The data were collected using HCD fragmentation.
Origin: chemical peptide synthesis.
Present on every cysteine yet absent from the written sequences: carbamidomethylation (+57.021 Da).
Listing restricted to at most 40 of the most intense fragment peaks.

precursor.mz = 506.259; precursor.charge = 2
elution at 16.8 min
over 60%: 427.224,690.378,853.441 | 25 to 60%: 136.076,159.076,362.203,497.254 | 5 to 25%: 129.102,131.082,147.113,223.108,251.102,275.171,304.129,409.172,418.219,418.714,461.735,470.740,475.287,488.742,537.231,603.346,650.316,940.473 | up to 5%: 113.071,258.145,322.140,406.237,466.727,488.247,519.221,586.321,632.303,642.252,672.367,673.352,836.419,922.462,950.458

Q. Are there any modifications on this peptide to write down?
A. No, nothing to report.

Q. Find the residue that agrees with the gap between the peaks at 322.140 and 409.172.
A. With a residue mass of 87.032, serine (S) matches the gap of 87.032.

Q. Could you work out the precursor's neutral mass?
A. Neutral mass = 2 × (m/z − 1.00728) = 1010.503 Da.

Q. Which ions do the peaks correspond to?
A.
ion	m/z
y1 +K	147.113
y2 +Q	275.171
y3 +S	362.203
y4 +I	475.287
y5 +Q	603.346
y6 +S	690.378
y7 +Y	853.441
y7 2+	427.224
y8 +S	940.473
y8 2+	470.740
b2 +AS	159.076
b3 +Y	322.140
b4 +S	409.172
b5 +Q	537.231
b6 +I	650.316
y1-H2O	129.102
y2-NH3	258.145
y5-NH3	586.321
y6-H2O	672.367
y6-NH3	673.352
y7-NH3	836.419
y7-H2O 2+	418.219
y7-NH3 2+	418.714
y8-H2O	922.462
y8-H2O 2+	461.735
b3-H2O	304.129
b5-H2O	519.221
b6-H2O	632.303
a2	131.082
p-H2O 2+	497.254
int. SY-CO	223.108
int. SY	251.102
imm(Y)	136.076

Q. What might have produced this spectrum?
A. {"ASYSQISQK": "99%"}

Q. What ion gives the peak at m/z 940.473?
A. m/z: 940.473 | Ion: y8 | Description: the last 8 residues (SYSQISQK), charge 1+

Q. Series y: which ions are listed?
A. y1, y2, y3, y4, y5, y6, y7 and y8.